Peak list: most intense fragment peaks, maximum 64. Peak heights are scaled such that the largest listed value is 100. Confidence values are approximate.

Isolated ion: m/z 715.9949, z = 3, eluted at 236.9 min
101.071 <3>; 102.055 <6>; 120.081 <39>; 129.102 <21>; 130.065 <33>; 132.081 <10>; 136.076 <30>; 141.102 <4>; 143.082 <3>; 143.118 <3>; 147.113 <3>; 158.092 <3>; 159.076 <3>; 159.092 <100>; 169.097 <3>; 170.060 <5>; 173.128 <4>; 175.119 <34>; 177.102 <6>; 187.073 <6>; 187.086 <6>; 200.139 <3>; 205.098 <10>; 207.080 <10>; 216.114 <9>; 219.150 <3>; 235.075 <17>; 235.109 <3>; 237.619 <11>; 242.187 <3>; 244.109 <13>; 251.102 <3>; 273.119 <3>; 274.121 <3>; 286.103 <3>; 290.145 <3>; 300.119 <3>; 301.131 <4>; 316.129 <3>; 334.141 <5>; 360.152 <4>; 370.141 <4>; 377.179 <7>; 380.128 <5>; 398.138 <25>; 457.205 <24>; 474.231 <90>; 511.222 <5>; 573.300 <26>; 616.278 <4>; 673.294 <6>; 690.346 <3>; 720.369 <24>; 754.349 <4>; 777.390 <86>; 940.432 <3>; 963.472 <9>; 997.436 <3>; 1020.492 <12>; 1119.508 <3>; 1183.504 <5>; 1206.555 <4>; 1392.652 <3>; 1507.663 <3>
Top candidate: M[+15.9949]SYLKN[+0.9840]WGEGWGFVPSDR, 98%
Mods: oxidation on M1 and deamidation on N6; Chemical formula: C98H136N24O29S; Error: +0.1 ppm; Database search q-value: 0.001
Peak assignments:
101.071 <3> n/a; 102.055 <6> imm(E); 120.081 <39> imm(F); 129.102 <21> n/a; 130.065 <33> n/a; 132.081 <10> n/a; 136.076 <30> imm(Y); 141.102 <4> n/a; 143.082 <3> n/a; 143.118 <3> n/a; 147.113 <3> n/a; 158.092 <3> y1-17; 159.076 <3> int GE-28; 159.092 <100> imm(W); 169.097 <3> n/a; 170.060 <5> n/a; 173.128 <4> n/a; 175.119 <34> y1; 177.102 <6> int GF-28; 187.073 <6> int GE; 187.086 <6> n/a; 200.139 <3> n/a; 205.098 <10> int GF; 207.080 <10> a2; 216.114 <9> int WG-28; 219.150 <3> n/a; 235.075 <17> b2; 235.109 <3> n/a; 237.619 <11> y4^2; 242.187 <3> int LK; 244.109 <13> int WG; 251.102 <3> int SY; 273.119 <3> y2-17; 274.121 <3> n/a; 286.103 <3> n/a; 290.145 <3> y2; 300.119 <3> int PSD; 301.131 <4> int GWG; 316.129 <3> n/a; 334.141 <5> b3-64; 360.152 <4> y3-17; 370.141 <4> a3; 377.179 <7> y3; 380.128 <5> b3-18; 398.138 <25> b3; 457.205 <24> y4-17; 474.231 <90> y4; 511.222 <5> b4; 573.300 <26> y5; 616.278 <4> n/a; 673.294 <6> n/a; 690.346 <3> b6-64; 720.369 <24> y6; 754.349 <4> b6; 777.390 <86> y7; 940.432 <3> b7; 963.472 <9> y8; 997.436 <3> n/a; 1020.492 <12> y9; 1119.508 <3> b10-64; 1183.504 <5> b10; 1206.555 <4> y11; 1392.652 <3> n/a; 1507.663 <3> y13

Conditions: The sample: organism: human gut metagenome; material: feces; clinical group: healthy. Enzyme: trypsin. MS2 spectra: HCD, acquired on orbitrap.